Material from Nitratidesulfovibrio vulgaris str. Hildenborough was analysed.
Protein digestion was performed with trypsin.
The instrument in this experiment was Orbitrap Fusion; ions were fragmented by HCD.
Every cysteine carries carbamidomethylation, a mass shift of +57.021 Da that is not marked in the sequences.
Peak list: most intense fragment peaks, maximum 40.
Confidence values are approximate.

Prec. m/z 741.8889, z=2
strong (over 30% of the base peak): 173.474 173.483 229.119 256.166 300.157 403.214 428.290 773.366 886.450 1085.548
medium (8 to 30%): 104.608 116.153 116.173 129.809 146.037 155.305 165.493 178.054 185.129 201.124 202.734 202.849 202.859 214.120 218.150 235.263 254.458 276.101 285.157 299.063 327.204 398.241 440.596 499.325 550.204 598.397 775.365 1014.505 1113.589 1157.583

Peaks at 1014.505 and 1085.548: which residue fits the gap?
Observed 71.043, residue mass 71.037, matched to alanine (A).

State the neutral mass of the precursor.
Applying (m/z − 1.00728) × 2 yields 1481.763 Da.

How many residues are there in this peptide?
The peptide has 15 residues.

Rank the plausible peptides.
LAAAAAQLPTGDPMR
Match confidence: 99%

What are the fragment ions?
y7 773.366, y3 403.214, y10 1085.548, y8 886.450, b3 256.166, y9 1014.505, b2 185.129, b4 327.204, internal AAA 214.120, internal AAAA 285.157, b5 398.241